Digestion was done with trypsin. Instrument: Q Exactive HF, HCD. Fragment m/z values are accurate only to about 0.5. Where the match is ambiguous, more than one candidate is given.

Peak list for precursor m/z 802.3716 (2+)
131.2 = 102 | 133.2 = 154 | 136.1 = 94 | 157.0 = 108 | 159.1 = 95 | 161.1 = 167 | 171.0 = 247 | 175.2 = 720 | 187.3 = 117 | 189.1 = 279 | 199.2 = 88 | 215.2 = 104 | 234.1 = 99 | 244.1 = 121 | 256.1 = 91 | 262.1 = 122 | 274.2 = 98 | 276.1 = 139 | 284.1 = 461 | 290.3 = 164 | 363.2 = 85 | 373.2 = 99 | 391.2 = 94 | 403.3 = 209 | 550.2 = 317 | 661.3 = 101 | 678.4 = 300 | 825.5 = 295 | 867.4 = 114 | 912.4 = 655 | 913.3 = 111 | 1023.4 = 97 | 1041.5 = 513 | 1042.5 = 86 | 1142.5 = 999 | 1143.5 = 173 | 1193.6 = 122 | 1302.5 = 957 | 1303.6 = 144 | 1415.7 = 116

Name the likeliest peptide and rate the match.
#1 STIC(cam)TESFQFLDR 0.99

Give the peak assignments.
- y1-H2O, 157.0
- a2, 161.1
- b2-H2O, 171.0
- y1, 175.2
- b2, 189.1
- a3, 274.2
- b3-H2O, 284.1
- y2, 290.3
- y3, 403.3
- y4, 550.2
- y5-NH3, 661.3
- y5, 678.4
- y6, 825.5
- y7, 912.4
- y7 13C, 913.3
- y8-H2O, 1023.4
- y8, 1041.5
- y8 13C, 1042.5
- y9, 1142.5
- y9 13C, 1143.5
- y10, 1302.5
- y10 13C, 1303.6
- y11, 1415.7

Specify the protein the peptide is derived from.
General transcription factor 3C polypeptide 1 (GTF3C1, Q12789), residues 1517 to 1529.

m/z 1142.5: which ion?
The peak at m/z 1142.5 is assigned to y9, which represents the last 9 residues (TESFQFLDR), charge 1+.

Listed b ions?
b2.

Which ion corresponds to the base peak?
It is y9 at m/z 1142.5: the last 9 residues (TESFQFLDR), charge 1+.